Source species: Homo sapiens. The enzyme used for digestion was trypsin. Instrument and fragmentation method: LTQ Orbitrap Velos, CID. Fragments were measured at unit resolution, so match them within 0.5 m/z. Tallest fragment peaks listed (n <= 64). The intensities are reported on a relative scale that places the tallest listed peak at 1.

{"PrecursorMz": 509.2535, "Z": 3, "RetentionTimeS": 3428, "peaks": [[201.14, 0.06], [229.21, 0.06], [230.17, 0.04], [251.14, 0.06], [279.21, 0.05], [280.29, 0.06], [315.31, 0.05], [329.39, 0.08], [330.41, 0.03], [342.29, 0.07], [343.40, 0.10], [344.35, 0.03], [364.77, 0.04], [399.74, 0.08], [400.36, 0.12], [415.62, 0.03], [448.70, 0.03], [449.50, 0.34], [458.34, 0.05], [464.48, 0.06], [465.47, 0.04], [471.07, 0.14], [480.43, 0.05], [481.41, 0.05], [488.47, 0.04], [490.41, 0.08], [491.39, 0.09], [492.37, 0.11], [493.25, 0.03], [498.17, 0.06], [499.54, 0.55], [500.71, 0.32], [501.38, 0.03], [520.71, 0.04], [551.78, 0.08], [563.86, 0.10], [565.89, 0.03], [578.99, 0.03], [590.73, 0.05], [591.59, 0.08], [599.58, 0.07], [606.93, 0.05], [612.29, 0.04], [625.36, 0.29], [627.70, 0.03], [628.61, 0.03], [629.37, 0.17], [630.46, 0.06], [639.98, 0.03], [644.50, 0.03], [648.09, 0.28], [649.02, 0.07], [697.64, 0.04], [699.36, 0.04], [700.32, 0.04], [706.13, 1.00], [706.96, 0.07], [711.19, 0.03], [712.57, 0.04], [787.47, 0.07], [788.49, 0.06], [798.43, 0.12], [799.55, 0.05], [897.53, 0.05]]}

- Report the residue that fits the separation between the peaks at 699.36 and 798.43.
  Gap: 99.07 | Match: valine (V) | Residue mass: 99.07

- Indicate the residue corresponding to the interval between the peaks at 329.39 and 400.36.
  For a gap of 70.97, the match is alanine (A), with residue mass 71.04.

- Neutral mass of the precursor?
  Take the m/z, subtract 1.00728, multiply what remains by 3, and you get 1524.739 Da.

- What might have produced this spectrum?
  1) HWPFMVVNDAGRP (very strong)

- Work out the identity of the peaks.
  y3 +GRP 329.39, y4 +A 400.36, y6 +ND 629.37, y6²⁺ 315.31, y7²⁺ +V 364.77, b5 699.36, b6 +V 798.43, b6²⁺ 399.74, b7 +V 897.53, b7²⁺ 449.50, b9²⁺ +ND 563.86, b12²⁺ +AGR 706.13, b12³⁺ or y9-H2O²⁺ 471.07, y6 M+1 630.46, b6 M+1 799.55

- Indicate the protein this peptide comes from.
  Heat shock cognate 71 kDa protein (HSPA8, P11142), residues 89 to 101.

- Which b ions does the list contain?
  b5, b6, b7, b9 and b12.

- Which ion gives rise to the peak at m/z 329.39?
  The peak at m/z 329.39 comes from y3, that is, the last 3 residues (GRP), charge 1+.